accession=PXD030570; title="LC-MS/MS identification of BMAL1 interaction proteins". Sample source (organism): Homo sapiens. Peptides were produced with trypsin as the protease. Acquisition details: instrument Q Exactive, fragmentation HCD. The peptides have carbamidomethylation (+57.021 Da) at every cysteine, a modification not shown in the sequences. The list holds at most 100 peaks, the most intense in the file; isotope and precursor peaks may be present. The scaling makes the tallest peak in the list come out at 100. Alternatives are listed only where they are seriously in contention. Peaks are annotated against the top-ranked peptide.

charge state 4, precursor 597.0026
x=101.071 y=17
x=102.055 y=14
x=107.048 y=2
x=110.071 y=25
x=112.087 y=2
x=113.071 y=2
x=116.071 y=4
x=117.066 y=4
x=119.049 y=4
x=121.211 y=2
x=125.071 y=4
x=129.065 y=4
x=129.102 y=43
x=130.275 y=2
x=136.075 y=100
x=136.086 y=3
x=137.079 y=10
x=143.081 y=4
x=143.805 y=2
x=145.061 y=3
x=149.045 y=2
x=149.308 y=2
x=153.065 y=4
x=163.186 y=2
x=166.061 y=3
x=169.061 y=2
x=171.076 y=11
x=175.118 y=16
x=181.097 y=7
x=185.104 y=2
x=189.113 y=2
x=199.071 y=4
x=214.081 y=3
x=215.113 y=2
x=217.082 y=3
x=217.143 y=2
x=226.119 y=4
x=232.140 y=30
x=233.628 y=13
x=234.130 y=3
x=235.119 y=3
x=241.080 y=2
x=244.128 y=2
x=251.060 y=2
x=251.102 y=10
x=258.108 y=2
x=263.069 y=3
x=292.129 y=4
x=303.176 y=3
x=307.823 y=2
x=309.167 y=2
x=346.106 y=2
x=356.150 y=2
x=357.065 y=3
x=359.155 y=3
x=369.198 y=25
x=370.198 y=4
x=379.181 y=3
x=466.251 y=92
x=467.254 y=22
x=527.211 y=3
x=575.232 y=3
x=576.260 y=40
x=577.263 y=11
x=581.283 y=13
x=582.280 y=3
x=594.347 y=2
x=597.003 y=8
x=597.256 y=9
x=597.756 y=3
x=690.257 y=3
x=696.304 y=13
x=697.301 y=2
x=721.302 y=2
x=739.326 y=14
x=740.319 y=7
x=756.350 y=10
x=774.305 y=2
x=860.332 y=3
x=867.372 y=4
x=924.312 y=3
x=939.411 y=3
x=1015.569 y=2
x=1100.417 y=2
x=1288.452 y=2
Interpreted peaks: y1+ (175.118) | y2+ (232.140) | y3+ (369.198) | y3++ (185.104) | y4+ (466.251) | y4++ (233.628) | y5+ (581.283) | y6+ (696.304) | b6+ (576.260) | b7+ (739.326) | b8+ (867.372) | y2-NH3+ (215.113) | precursor++++ (597.003) | int. GS-CO (117.066) | int. GS (145.061) | int. TD-H2O (199.071) | int. TD (217.082) | int. PH (235.119) | int. DK (244.128) | int. QE (258.108) | int. M(ox)D (263.069) | int. YQ (292.129) | int. DKD (359.155) | imm(Q) (101.071) | imm(E) (102.055) | imm(H) (110.071) | imm(R-NH3) (112.087) | imm(Y) (136.075) | imm(Y) isotope (137.079) | y4++ isotope (234.130) | y3+ isotope (370.198) | y4+ isotope (467.254) | b6+ isotope (577.263) | precursor++++ isotope (597.256) | y6+ isotope (697.301)
Possible peptides: {"KGSSTDYQESM(ox)DTDKDDPHGR": "secure, 99%"}
Theoretical neutral mass: 2383.9823 Da
Mass error: -0.4 ppm
Explained intensity: 72%
Bonds covered: 9 of 20
From protein: Basic helix-loop-helix ARNT-like protein 1 (BMAL1, O00327)
Position in protein: 40-60
Protein's organism: Homo sapiens
Residues the ladder does not order: K1-D6, E9-K15